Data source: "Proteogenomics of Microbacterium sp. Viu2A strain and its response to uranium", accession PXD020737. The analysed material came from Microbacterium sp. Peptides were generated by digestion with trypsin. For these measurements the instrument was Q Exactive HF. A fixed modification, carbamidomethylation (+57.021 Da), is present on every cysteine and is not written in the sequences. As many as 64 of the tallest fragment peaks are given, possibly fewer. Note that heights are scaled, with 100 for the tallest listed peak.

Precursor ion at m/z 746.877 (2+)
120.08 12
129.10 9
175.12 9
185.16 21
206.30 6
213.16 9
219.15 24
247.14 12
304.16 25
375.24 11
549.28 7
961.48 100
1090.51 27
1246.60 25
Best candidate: VFGVEPSEVTAAMR (prob. 0.90)
Molecular formula: C65H105N17O21S
Calculated monoisotopic mass: 1491.7392 Da
Intensity explained: 81%
Cleavages seen: 6 of 13
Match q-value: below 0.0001
Source protein: DNA polymerase I (polA, A0A4Y4B5C0)
Neutral mass: 1491.739 Da
Order not fixed by the main ion series: V1-F2, P6-V9, T10-M13
Identified fragments: 175.12 [y1], 549.28 [y5], 961.48 [y9], 1090.51 [y10], 1246.60 [y12], 247.14 [b2], 304.16 [b3], 219.15 [a2], 120.08 [immonium F]